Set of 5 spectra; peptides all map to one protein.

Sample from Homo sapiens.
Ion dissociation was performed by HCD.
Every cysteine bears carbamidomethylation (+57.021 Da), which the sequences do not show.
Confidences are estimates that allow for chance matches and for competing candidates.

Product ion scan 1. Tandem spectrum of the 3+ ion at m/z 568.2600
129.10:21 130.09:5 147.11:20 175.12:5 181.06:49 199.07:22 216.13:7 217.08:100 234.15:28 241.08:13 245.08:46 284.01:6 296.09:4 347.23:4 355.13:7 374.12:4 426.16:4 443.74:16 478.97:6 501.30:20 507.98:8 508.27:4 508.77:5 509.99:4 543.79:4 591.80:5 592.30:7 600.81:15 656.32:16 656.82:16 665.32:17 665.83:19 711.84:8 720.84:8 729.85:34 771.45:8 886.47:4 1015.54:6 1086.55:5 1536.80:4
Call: DEEENAEDRNPGLSK
Estimated confidence: highly likely
Fragment ions:
mz,ion
147.11,y1 +K
234.15,y2 +S
347.23,y3 +L
501.30,y5 +PG
771.45,y7 +RN
886.47,y8 +D
443.74,y8²⁺
508.27,y9²⁺ +E
1086.55,y10 +A
543.79,y10²⁺
600.81,y11²⁺ +N
665.32,y12²⁺ +E
729.85,y13²⁺ +E
245.08,b2 +DE
374.12,b3 +E
129.10,y1-H2O
130.09,y1-NH3
216.13,y2-H2O
591.80,y11-H2O²⁺
592.30,y11-NH3²⁺
656.32,y12-H2O²⁺
656.82,y12-NH3²⁺
720.84,y13-H2O²⁺
217.08,a2
508.77,y9²⁺ 13C
665.83,y12²⁺ 13C

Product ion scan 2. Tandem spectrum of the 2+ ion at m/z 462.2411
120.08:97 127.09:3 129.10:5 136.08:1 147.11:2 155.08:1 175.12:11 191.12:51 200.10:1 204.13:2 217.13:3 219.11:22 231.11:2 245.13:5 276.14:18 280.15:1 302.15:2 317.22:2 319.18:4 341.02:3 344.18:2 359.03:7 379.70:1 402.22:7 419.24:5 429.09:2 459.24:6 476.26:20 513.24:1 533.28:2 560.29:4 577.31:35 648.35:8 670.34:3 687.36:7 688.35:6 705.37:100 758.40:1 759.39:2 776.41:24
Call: FAGATGPFR
Estimated confidence: almost certain
Fragment ions:
mz,ion
175.12,y1 +R
419.24,y3 +PF
476.26,y4 +G
577.31,y5 +T
648.35,y6 +A
705.37,y7 +G
776.41,y8 +A
219.11,b2 +FA
276.14,b3 +G
402.22,y3-NH3
459.24,y4-NH3
280.15,y5-H2O²⁺
687.36,y7-H2O
688.35,y7-NH3
344.18,y7-H2O²⁺
758.40,y8-H2O
759.39,y8-NH3
379.70,y8-H2O²⁺
191.12,a2
127.09,internal GP-CO
155.08,internal GP
200.10,internal AGA
217.13,internal PF-CO
245.13,internal PF
302.15,internal GPF
120.08,immonium F

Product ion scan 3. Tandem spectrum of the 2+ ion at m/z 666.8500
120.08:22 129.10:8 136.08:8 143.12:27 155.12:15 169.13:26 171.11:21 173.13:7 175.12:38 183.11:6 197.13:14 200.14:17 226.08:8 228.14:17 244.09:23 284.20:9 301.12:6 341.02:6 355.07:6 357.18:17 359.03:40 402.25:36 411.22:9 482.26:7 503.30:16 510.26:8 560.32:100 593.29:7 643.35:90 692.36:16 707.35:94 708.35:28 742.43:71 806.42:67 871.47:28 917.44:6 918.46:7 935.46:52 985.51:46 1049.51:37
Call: GLLNEVM(ox)GTGAVR
Estimated confidence: almost certain
Fragment ions:
mz,ion
175.12,y1 +R
402.25,y4 +GAV
503.30,y5 +T
560.32,y6 +G
707.35,y7 +M(ox)
806.42,y8 +V
935.46,y9 +E
1049.51,y10 +N
171.11,b2 +GL
284.20,b3 +L
643.35,y7-CH4SO
742.43,y8-CH4SO
871.47,y9-CH4SO
985.51,y10-CH4SO
510.26,b5-NH3
143.12,a2
200.14,internal LN-CO
226.08,internal NE-H2O
228.14,internal LN
244.09,internal NE
357.18,internal LNE

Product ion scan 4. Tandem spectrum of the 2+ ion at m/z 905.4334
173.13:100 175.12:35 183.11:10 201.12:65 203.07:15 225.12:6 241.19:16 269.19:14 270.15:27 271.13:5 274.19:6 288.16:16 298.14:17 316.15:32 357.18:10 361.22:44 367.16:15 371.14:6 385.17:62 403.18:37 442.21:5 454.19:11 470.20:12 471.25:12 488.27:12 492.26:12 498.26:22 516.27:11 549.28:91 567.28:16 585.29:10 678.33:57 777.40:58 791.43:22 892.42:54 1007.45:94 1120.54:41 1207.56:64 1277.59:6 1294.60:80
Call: SLSDLSSLDDVEGMSVR
Estimated confidence: almost certain
Fragment ions:
mz,ion
175.12,y1 +R
274.19,y2 +V
361.22,y3 +S
492.26,y4 +M
549.28,y5 +G
678.33,y6 +E
777.40,y7 +V
892.42,y8 +D
1007.45,y9 +D
1120.54,y10 +L
1207.56,y11 +S
1294.60,y12 +S
201.12,b2 +SL
288.16,b3 +S
403.18,b4 +D
516.27,b5 +L
183.11,b2-H2O
270.15,b3-H2O
385.17,b4-H2O
498.26,b5-H2O
585.29,b6-H2O
173.13,a2
488.27,a5
203.07,internal SD
298.14,internal LSD-H2O
316.15,internal LSD

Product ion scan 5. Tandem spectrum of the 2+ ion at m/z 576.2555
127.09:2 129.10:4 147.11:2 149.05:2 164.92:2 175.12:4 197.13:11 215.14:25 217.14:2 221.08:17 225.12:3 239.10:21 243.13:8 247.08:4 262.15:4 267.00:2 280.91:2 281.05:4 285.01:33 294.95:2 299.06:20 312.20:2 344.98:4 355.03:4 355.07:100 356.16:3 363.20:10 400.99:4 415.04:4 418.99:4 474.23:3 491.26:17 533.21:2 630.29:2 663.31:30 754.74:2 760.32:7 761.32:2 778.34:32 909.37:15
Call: ELMDGDQTSR
Estimated confidence: almost certain
Fragment ions:
mz,ion
175.12,y1 +R
262.15,y2 +S
363.20,y3 +T
491.26,y4 +Q
663.31,y6 +GD
778.34,y7 +D
909.37,y8 +M
243.13,b2 +EL
474.23,y4-NH3
760.32,y7-H2O
225.12,b2-H2O
356.16,b3-H2O
215.14,a2

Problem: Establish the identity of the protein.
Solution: E3 ubiquitin-protein ligase RNF34 (RNF34, Q969K3).

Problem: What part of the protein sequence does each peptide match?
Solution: GLLNEVMGTGAVR (14-26), FAGATGPFR (32-40), ELMDGDQTSR (196-205), DEEENAEDRNPGLSK (234-248), SLSDLSSLDDVEGMSVR (254-270).

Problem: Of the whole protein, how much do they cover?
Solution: 17% of the protein: 64 of 372 residues.